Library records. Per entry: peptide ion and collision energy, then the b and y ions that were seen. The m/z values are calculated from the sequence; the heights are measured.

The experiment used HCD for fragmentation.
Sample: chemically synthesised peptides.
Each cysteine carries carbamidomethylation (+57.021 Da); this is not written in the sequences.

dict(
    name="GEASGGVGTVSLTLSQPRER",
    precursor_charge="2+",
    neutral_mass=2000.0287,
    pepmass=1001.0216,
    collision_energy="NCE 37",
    peak_list={175.119: (0.74, "y1"), 187.071: (0.60, "b2"), 258.108: (0.34, "b3"), 304.162: (0.18, "y2"), 345.140: (0.06, "b4"), 402.162: (0.06, "b5"), 459.183: (0.18, "b6"), 557.315: (0.31, "y4"), 558.252: (0.10, "b7"), 593.831: (0.18, "y10²⁺"), 615.273: (0.07, "b8"), 643.365: (0.13, "y11²⁺"), 685.374: (0.15, "y5"), 693.889: (0.09, "y12²⁺"), 716.321: (0.07, "b9"), 722.399: (0.24, "y13²⁺"), 771.934: (0.10, "y14²⁺"), 772.406: (0.31, "y6"), 800.444: (0.14, "y15²⁺"), 828.955: (0.27, "y16²⁺"), 872.471: (0.22, "y17²⁺"), 885.490: (0.12, "y7"), 907.990: (1.00, "y18²⁺"), 972.511: (0.10, "y19²⁺"), 986.538: (0.47, "y8"), 1099.622: (0.10, "y9"), 1186.654: (0.32, "y10"), 1285.722: (0.11, "y11"), 1386.770: (0.08, "y12"), 1443.791: (0.27, "y13"), 1826.924: (0.09, "b19")}
)

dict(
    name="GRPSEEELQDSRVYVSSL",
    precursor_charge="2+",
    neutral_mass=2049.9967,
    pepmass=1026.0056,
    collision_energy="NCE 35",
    peak_list={214.130: (0.39, "b2"), 219.134: (0.06, "y2"), 527.257: (0.11, "b5"), 656.300: (0.11, "b6"), 692.826: (0.14, "b12²⁺"), 785.342: (0.17, "b7"), 823.892: (0.08, "b14²⁺"), 898.427: (0.09, "b8"), 910.499: (1.00, "y8"), 960.458: (0.06, "b17²⁺"), 1025.526: (0.24, "y9"), 1141.512: (0.79, "b10"), 1153.585: (0.13, "y10"), 1266.669: (0.15, "y11"), 1395.711: (0.07, "y12"), 1524.754: (0.07, "y13"), 1653.797: (0.04, "y14"), 1837.881: (0.20, "y16")}
)

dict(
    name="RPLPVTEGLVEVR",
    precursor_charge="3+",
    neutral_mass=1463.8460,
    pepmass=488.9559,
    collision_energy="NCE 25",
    peak_list={175.119: (0.06, "y1"), 184.126: (0.01, "b3²⁺"), 232.653: (0.26, "b4²⁺"), 251.653: (0.11, "y4²⁺"), 254.161: (0.10, "b2"), 274.187: (0.25, "y2"), 282.187: (0.02, "b5²⁺"), 308.195: (0.06, "y5²⁺"), 332.711: (0.16, "b6²⁺"), 336.706: (0.03, "y6²⁺"), 367.245: (0.32, "b3"), 397.232: (0.08, "b7²⁺"), 401.227: (0.02, "y7²⁺"), 403.230: (0.58, "y3"), 425.743: (0.29, "b8²⁺"), 451.751: (0.08, "y8²⁺"), 464.298: (0.01, "b4"), 482.285: (0.10, "b9²⁺"), 502.298: (1.00, "y4"), 531.819: (0.02, "b10²⁺"), 549.811: (0.02, "y10²⁺"), 563.366: (0.65, "b5"), 596.340: (0.01, "b11²⁺"), 606.353: (0.01, "y11²⁺"), 615.382: (0.23, "y5"), 664.414: (0.27, "b6"), 672.404: (0.85, "y6"), 793.457: (0.12, "b7"), 801.446: (0.26, "y7"), 850.478: (0.44, "b8"), 902.494: (0.14, "y8"), 963.562: (0.13, "b9"), 1001.563: (0.01, "y9"), 1062.631: (0.01, "b10"), 1191.673: (0.01, "b11")}
)